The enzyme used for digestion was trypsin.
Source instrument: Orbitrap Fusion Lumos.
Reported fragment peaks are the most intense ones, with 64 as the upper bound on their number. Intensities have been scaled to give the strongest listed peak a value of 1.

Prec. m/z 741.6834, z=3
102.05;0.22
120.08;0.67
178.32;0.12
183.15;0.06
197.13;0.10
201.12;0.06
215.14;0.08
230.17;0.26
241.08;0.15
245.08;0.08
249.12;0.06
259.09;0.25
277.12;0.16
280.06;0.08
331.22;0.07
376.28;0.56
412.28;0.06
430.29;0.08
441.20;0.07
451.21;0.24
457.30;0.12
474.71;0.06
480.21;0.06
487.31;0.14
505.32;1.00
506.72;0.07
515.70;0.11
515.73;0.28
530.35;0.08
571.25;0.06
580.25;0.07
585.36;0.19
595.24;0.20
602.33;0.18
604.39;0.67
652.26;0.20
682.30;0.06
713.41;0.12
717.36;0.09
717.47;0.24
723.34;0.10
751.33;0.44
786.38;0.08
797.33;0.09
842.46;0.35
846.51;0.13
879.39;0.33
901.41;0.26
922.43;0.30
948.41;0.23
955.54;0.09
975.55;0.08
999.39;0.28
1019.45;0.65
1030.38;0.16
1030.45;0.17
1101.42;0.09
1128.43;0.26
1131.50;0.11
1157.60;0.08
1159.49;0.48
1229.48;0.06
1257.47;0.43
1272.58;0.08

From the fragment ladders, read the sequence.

Neutral mass 2222.028 Da (precursor m/z 741.6834, 3+).

y ladder, starting at 19.018 for water plus a proton, read from the C-terminus:
y1 376.28: +357.26 = K(+229.16)
y2 505.32: +129.04 = E
y3 604.39: +99.07 = V
y4 717.47: +113.08 = L/I
y5 846.51: +129.04 = E
y6 975.55: +129.04 = E
Difference between MH+ and the last y ion: 1247.49 = unidentified residues

b ions: N-terminus first, starting mass one proton (1.007):
b1 331.22: +330.21 = T with the terminal +229.16
b2 480.21: +148.99 = C(+45.99)
b3 595.24: +115.03 = D
b4 652.26: +57.02 = G
b5 751.33: +99.07 = V
b6 879.39: +128.06 = Q
b7 1030.38: +150.99 = C(+47.98)
b8 1101.42: +71.04 = A

b 1101.42 plus y 975.55 differs from the neutral mass plus two protons by 147.07 = F

The match is [+229.1629]-TC[+45.9877]DGVQC[+47.9847]AFEELVEK[+229.1629] (calculated mass 2222.031 Da). The steps do not tell L from I, so the letters chosen there are not shown by the ladders.

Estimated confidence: 0.90
Peak identities:
* 376.28 = y1
* 505.32 = y2
* 604.39 = y3
* 717.47 = y4
* 846.51 = y5
* 975.55 = y6
* 331.22 = b1
* 480.21 = b2
* 595.24 = b3
* 652.26 = b4
* 751.33 = b5
* 879.39 = b6
* 1030.38 = b7
* 1101.42 = b8
* 487.31 = y2-18
* 723.34 = a5
* 241.08 = int. EE-18
* 249.12 = int. FE-28
* 259.09 = int. EE
* 277.12 = int. FE
* 280.06 = int. QC[+47.9847]
* 102.05 = immonium E
* 120.08 = immonium F
* 230.17 = intact tag